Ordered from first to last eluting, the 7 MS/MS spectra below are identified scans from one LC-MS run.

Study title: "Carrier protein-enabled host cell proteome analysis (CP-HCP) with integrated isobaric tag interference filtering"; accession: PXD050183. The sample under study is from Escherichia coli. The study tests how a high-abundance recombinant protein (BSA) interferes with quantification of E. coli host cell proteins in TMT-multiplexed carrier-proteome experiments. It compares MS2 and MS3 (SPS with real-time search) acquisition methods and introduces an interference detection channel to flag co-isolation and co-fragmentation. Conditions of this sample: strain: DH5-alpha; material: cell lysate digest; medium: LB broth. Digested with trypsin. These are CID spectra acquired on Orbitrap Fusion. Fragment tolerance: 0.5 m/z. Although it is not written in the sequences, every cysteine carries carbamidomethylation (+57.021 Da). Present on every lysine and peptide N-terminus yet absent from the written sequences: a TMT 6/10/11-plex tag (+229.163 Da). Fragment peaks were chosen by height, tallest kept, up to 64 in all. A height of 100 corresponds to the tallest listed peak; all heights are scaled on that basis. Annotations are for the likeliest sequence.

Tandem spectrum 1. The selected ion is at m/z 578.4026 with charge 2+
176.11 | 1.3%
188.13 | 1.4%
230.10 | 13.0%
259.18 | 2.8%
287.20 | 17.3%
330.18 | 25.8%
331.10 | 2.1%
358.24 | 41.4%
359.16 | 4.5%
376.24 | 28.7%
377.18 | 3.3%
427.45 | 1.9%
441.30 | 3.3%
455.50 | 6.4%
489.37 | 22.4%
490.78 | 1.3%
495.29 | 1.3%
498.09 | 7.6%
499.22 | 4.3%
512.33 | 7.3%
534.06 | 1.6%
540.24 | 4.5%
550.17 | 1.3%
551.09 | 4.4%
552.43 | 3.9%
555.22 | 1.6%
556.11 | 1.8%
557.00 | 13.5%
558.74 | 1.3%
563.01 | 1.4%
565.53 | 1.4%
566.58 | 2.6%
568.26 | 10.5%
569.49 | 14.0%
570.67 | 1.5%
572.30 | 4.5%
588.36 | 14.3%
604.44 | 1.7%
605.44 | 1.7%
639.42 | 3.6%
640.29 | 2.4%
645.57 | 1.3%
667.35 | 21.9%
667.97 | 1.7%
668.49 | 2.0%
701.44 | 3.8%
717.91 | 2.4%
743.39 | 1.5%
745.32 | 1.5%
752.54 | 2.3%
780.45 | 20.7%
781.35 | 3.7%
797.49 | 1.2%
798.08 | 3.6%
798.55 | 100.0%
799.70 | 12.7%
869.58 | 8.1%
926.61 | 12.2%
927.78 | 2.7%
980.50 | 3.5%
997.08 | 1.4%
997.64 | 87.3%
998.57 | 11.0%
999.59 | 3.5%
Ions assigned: 798.55 is y5 | 358.24 is b2 | 376.24 is y1 | 330.18 is a2 | 489.37 is y2 | 667.35 is b5 | 780.45 is b6 | 287.20 is b1 | 588.36 is y3 | 569.49 is precursor-18^2+ | 799.70 is y5 M+1 | 568.26 is b4 | 869.58 is y6 | 701.44 is y4 | 781.35 is b6 M+1 | 639.42 is a5 | 377.18 is y1 M+1 | 259.18 is a1 | 752.54 is a6
Match: GAPIVIK (99%)
Modifications: only the fixed ones | Explained intensity: 59% | Organism: Escherichia coli | Observed mass: 1154.791 Da | Order not shown by the fragments: none

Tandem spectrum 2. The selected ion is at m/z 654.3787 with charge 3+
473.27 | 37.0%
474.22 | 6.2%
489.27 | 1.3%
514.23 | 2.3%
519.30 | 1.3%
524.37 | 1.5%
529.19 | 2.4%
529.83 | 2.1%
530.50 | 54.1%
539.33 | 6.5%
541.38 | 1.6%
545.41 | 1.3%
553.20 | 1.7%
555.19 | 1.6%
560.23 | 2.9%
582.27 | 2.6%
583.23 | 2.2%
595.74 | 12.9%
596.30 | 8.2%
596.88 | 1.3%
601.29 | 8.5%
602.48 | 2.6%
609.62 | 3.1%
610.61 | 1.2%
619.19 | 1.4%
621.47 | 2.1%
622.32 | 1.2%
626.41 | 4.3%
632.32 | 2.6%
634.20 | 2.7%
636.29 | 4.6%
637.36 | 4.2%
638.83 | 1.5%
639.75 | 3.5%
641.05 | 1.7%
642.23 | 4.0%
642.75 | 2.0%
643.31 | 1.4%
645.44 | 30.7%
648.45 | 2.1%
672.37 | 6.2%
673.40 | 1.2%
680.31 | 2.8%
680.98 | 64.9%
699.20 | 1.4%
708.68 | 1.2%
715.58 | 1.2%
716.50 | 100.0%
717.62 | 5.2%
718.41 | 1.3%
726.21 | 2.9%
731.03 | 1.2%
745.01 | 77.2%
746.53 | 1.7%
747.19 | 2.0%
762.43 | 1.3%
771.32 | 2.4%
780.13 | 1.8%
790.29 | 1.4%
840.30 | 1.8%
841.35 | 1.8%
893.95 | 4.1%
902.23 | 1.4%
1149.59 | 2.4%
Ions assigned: 716.50 is b13^2+ | 745.01 is b14^2+ | 680.98 is b12^2+ | 530.50 is y3 or b9-18^2+ | 473.27 is y2 | 645.44 is b11^2+ | 595.74 is b10^2+ | 601.29 is y4 | 539.33 is b9^2+ | 474.22 is y2 M+1 | 672.37 is y5 | 636.29 is b11-18^2+ | 626.41 is y12^2+ | 602.48 is y4 M+1 | 771.32 is y6 | 673.40 is y5 M+1
Match: YTDTPAGAALVAAGPK (99%)
Modifications: only the fixed ones | Explained intensity: 80% | Organism: Escherichia coli | Observed mass: 1960.114 Da | Order not shown by the fragments: Y1-T4, P5-A9, P15-K16

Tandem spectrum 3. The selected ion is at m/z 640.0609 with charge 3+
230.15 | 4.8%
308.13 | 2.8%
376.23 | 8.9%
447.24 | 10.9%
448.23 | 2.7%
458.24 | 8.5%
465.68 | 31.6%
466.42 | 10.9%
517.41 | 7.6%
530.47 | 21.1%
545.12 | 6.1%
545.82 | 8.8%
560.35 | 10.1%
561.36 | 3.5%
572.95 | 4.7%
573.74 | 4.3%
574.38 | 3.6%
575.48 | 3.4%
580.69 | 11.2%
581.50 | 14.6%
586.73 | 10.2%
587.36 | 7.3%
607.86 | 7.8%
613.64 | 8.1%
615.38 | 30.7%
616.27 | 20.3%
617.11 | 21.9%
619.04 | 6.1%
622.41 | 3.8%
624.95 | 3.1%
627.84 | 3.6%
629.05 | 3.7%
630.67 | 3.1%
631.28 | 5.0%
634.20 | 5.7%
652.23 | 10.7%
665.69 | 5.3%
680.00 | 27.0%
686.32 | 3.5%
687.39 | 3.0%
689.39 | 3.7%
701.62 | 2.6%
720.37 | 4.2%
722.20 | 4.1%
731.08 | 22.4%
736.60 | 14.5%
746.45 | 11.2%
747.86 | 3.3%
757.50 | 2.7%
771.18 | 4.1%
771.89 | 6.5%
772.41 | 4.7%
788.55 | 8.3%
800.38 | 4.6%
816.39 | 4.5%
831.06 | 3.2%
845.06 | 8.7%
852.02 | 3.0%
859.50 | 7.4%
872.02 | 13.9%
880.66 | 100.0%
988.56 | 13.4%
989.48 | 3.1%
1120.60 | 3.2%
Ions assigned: 465.68 is b4^2+ | 615.38 is b7^2+ | 680.00 is b8^2+ | 731.08 is y9^2+ | 530.47 is b5^2+ | 736.60 is b9^2+ | 988.56 is y7 | 746.45 is y5 | 447.24 is y2 | 586.73 is b6^2+ | 560.35 is y3 | 376.23 is y1 | 458.24 is b2 | 788.55 is y10^2+ | 859.50 is y6 | 771.89 is b10^2+ | 689.39 is y4 | 561.36 is y3 M+1 | 989.48 is y7 M+1 | 448.23 is y2 M+1
Match: LDKDELGEIAK (99%)
Modifications: only the fixed ones | Explained intensity: 41% | Organism: Escherichia coli | Observed mass: 1917.161 Da | Order not shown by the fragments: K3-D4

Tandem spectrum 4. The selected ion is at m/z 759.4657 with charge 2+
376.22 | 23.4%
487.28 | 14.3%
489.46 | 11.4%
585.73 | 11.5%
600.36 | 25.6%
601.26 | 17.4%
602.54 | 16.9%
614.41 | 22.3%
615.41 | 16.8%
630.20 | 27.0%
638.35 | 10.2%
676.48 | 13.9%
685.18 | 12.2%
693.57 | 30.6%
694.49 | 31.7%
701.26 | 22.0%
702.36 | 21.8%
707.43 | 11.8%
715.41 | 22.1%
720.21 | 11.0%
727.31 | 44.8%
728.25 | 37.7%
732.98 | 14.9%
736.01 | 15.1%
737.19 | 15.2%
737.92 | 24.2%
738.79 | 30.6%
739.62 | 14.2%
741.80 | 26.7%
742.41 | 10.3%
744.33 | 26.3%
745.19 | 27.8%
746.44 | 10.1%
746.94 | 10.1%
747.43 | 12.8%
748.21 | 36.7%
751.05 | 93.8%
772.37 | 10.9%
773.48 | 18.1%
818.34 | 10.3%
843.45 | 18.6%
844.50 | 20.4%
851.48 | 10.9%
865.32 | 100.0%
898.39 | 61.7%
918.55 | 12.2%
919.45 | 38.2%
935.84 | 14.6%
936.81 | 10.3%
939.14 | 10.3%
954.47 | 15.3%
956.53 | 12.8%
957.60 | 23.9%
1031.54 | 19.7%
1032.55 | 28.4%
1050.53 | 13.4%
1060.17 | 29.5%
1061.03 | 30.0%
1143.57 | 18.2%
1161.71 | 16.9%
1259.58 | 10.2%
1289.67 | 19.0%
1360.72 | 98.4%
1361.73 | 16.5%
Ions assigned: 600.36 is b3 | 376.22 is y1 | 701.26 is b4 | 1031.54 is y7 | 843.45 is b6 | 1143.57 is y8-17 | 487.28 is b2 | 956.53 is b7 | 918.55 is y6 | 772.37 is b5
Match: QEITAALWK (90%)
Modifications: only the fixed ones | Explained intensity: 12% | Organism: Escherichia coli | Observed mass: 1516.917 Da | Order not shown by the fragments: Q1-E2

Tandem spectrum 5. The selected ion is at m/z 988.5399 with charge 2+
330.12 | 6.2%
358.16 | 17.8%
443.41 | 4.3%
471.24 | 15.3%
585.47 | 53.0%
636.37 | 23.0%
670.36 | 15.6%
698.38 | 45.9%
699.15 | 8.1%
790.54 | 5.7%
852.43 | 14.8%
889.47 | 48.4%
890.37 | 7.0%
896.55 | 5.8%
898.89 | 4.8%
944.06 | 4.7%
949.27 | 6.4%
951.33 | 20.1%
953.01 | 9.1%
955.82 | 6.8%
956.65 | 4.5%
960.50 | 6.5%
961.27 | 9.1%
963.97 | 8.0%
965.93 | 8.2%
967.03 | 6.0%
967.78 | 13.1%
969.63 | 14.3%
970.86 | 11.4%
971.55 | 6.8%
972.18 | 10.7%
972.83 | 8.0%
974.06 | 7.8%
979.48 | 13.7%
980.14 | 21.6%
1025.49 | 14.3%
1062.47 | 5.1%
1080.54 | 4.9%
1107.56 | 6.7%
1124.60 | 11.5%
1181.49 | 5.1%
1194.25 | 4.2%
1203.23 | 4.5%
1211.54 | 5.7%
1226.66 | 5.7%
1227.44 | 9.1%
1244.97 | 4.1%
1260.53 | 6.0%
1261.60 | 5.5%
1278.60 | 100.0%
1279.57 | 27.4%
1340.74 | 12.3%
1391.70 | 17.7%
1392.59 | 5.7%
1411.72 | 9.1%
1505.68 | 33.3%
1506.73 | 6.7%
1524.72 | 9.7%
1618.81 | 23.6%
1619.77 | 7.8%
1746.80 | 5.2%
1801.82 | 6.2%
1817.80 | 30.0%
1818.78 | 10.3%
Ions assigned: 1278.60 is y11 | 585.47 is b3 | 698.38 is b4 | 1505.68 is y13 | 1279.57 is y11 M+1 | 1618.81 is y14 | 636.37 is y5 | 951.33 is y8 | 358.16 is b1 | 1391.70 is y12 | 670.36 is a4 | 471.24 is b2 | 852.43 is y7 | 1025.49 is b7 | 979.48 is precursor-18^2+ | 1340.74 is b10 | 1124.60 is b8 | 1524.72 is b12 | 1411.72 is b11 | 1619.77 is y14 M+1 | 1107.56 is b8-17 | 1801.82 is b14 | 330.12 is a1 | 1260.53 is y11-18 | 896.55 is b6 | 1392.59 is y12 M+1 | 1211.54 is b9 | 1062.47 is y9-18 | 1181.49 is y10 | 1080.54 is y9 | 443.41 is a2
Match: QINLPTEVSEAIYNR (99%)
Modifications: only the fixed ones | Explained intensity: 63% | Organism: Escherichia coli | Observed mass: 1975.065 Da | Order not shown by the fragments: Y13-N14

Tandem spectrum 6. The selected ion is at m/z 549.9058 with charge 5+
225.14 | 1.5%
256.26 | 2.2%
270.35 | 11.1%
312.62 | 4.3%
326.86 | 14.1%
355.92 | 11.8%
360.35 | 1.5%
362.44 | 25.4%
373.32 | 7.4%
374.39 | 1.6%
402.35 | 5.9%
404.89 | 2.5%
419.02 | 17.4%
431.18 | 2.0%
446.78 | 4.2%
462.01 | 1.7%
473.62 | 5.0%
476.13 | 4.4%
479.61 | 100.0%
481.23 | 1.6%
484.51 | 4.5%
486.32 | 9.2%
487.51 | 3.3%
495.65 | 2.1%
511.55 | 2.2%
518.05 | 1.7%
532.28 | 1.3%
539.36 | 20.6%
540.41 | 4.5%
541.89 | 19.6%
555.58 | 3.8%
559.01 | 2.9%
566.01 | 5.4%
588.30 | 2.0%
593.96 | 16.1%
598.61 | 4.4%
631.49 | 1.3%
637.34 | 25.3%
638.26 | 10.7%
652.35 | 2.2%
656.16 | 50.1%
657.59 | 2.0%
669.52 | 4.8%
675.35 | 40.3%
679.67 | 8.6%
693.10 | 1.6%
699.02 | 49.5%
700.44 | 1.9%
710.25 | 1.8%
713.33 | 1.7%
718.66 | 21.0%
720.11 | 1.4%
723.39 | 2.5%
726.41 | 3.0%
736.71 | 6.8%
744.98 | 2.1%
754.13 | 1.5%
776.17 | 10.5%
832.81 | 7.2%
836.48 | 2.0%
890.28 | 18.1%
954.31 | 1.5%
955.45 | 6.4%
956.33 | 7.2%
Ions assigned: 479.61 is y12^3+ | 656.16 is b10^2+ | 699.02 is y18^3+ | 675.35 is y17^3+ | 362.44 is b5^2+ | 637.34 is y16^3+ | 718.66 is y12^2+ | 539.36 is b3 | 890.28 is y15^2+ | 419.02 is b6^2+ | 593.96 is y15^3+ | 326.86 is b4^2+ | 355.92 is y6^2+ | 270.35 is b3^2+ | 776.17 is y13^2+ | 486.32 is y4 | 679.67 is b16^3+ | 373.32 is y3 | 955.45 is y16^2+ | 402.35 is b2 | 540.41 is b3 M+1 | 484.51 is b7^2+ | 598.61 is b9^2+ | 487.51 is y4 M+1 | 723.39 is b5 | 256.26 is y2-18 | 652.35 is b4
Match: TAHIALMDIDPTRLEESHIVVR (99%)
Modifications: only the fixed ones | Explained intensity: 79% | Organism: Escherichia coli | Observed mass: 2744.493 Da | Order not shown by the fragments: T1-A2, D8-I9, P11-E16, S17-H18, V20-R22

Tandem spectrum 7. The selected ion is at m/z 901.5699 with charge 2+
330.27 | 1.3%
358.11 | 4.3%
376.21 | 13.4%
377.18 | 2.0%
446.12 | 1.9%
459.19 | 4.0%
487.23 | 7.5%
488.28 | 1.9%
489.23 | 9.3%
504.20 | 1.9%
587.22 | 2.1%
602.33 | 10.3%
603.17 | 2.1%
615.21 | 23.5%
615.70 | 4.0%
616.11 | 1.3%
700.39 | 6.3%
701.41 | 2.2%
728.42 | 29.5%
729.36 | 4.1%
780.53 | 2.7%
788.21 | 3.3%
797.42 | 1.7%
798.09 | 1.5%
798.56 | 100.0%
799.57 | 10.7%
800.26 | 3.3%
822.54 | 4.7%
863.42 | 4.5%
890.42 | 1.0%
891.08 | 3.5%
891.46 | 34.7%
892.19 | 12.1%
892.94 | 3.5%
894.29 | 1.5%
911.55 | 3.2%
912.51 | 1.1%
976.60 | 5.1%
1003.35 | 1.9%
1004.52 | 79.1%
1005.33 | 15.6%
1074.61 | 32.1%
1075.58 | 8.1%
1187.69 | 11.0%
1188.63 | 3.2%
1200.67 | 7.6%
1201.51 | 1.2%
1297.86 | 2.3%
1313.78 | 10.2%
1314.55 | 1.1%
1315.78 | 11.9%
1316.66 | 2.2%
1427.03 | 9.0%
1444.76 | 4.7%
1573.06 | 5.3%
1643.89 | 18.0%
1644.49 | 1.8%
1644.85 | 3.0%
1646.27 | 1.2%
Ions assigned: 798.56 is y5 | 1004.52 is b7 | 891.46 is b6 | 1074.61 is y7 | 728.42 is b5 | 615.21 is b4 | 1005.33 is b7 M+1 | 376.21 is y1 | 892.19 is precursor-18^2+ | 1315.78 is y9 | 1187.69 is y8 | 799.57 is y5 M+1 | 602.33 is y3 | 1313.78 is b10 | 489.23 is y2 | 1427.03 is b11 or y10-18 | 1075.58 is y7 M+1 | 1200.67 is b9 | 487.23 is b3 | 700.39 is a5 | 976.60 is a7 | 1444.76 is y10 | 863.42 is a6 | 358.11 is b2 | 729.36 is b5 M+1 | 459.19 is a3 | 911.55 is y6 | 1188.63 is y8 M+1 | 780.53 is y5-18 | 1297.86 is y9-18 | 1316.66 is y9 M+1 | 603.17 is y3 M+1 | 587.22 is a4 | 377.18 is y1 M+1 | 488.28 is b3 M+1 | 330.27 is a2 | 1201.51 is b9 M+1 | 912.51 is y6 M+1
Match: GAEQIYIPVLIK (99%)
Modifications: only the fixed ones | Explained intensity: 88% | Organism: Escherichia coli | Observed mass: 1801.125 Da | Order not shown by the fragments: G1-A2, P8-V9